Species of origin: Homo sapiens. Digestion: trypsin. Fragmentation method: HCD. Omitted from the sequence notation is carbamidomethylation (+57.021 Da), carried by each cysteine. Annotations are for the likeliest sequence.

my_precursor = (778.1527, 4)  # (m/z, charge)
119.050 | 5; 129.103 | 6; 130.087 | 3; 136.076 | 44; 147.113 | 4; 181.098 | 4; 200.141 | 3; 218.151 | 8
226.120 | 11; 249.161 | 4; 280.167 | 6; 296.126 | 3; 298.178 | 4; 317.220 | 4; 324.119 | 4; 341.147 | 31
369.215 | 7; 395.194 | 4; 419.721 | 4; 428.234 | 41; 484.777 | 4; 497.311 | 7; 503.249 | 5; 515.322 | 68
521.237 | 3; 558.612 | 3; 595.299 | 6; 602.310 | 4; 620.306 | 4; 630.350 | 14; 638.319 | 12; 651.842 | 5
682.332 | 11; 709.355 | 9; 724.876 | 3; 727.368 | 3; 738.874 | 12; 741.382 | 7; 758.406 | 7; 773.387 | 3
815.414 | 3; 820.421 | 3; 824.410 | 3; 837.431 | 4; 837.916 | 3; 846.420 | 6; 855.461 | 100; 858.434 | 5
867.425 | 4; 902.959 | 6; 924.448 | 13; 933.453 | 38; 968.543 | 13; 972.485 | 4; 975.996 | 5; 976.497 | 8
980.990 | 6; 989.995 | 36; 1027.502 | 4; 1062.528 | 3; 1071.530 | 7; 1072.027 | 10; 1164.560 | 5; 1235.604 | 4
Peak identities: 147.113 is y1 +K, 218.151 is y2 +A, 317.220 is y3 +V, 515.322 is y5 +PT, 630.350 is y6 +D, 758.406 is y7 +Q, 855.461 is y8 +P, 428.234 is y8++, 968.543 is y9 +L, 484.777 is y9++, 1027.502 is b10, 1164.560 is b11 +H, 1235.604 is b12 +A, 682.332 is b13++ +Q, 738.874 is b14++ +I, 933.453 is b18++, 989.995 is b19++ +L, 1071.530 is b20++ +Y, 129.103 is y1-H2O, 130.087 is y1-NH3, 200.141 is y2-H2O, 497.311 is y5-H2O, 249.161 is y5-H2O++, 741.382 is y7-NH3, 419.721 is y8-NH3++, 773.387 is b15-H2O++, 867.425 is b17-H2O++, 924.448 is b18-H2O++, 980.990 is b19-H2O++, 1062.528 is b20-H2O++, 226.120 is internal PQ, 280.167 is internal PTV-H2O, 298.178 is internal PTV, 341.147 is internal PQD, 369.215 is internal PTVA, 638.319 is internal PQDPTV, 136.076 is Y immonium, 1072.027 is b20++ isotope
Top candidate: SSPAGSPRTWHAQISTSNLYLPQDPTVAK
Est. probability: 99%
Elemental formula: C137H213N39O44
Monoisotopic mass: 3108.5629 Da
Mass error: +6.1 ppm
Protein match: Serine/threonine-protein kinase PAK 6 (PAK6, Q9NQU5)
Location: 346-374
Protein's organism: Homo sapiens